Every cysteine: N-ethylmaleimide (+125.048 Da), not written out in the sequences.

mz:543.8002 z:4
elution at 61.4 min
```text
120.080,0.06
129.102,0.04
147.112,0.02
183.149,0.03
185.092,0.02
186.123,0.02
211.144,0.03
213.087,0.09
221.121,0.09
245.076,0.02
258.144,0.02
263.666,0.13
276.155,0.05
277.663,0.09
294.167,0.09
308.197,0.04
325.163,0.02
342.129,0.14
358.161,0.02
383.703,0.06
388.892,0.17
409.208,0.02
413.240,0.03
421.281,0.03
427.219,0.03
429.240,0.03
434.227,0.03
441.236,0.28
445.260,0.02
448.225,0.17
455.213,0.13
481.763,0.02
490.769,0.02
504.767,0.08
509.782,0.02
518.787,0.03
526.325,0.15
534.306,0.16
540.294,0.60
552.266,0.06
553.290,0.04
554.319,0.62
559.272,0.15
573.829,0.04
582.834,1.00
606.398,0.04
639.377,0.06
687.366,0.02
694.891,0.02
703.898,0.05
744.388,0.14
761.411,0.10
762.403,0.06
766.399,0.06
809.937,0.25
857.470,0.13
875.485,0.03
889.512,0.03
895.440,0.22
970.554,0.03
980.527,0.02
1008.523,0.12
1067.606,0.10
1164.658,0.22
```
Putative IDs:
#1 RHFLPDELPPIIGKPGEEK (confidence 99%)
Chemical formula: C100H158N26O28 | Error: -1.0 ppm | Intensity explained: 94% | Bond coverage: 15 of 18 | Observed mass: 2171.172 Da | Stretches of unproven order: R1-H2, P15-E17
Assignments:
120.080 F immonium
129.102 y1-H2O
147.112 y1
183.149 internal LP-CO
185.092 internal PD-CO
186.123 internal GK
211.144 internal LP
213.087 internal PD
221.121 b3 2+
245.076 internal DE
258.144 y2-H2O
276.155 y2
277.663 b4 2+
294.167 b2
308.197 internal LPP
342.129 internal PDE
358.161 internal DEL
383.703 b6 2+
388.892 y11 3+
413.240 a3
421.281 internal LPPI
429.240 y8 2+
441.236 b3
448.225 b7 2+
455.213 internal LPDE
504.767 b8 2+
526.325 a4
534.306 y10 2+
540.294 y15 3+
552.266 internal PDELP
553.290 b9 2+
554.319 b4
559.272 y5
573.829 y11-H2O 2+
582.834 y11 2+
606.398 internal PPIIGK
639.377 y12 2+
687.366 y6
694.891 y13-H2O 2+
703.898 y13 2+
744.388 y7
761.411 y14 2+
766.399 b6
809.937 y15 2+
857.470 y8
875.485 b16-H2O 2+
895.440 b7
970.554 y9
980.527 a8
1008.523 b8
1067.606 y10
1164.658 y11

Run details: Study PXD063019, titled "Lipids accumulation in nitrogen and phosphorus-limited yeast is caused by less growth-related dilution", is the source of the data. Species in the dataset: Yarrowia lipolytica and Rhodotorula toruloides. Protease: trypsin. The data were collected using HCD fragmentation.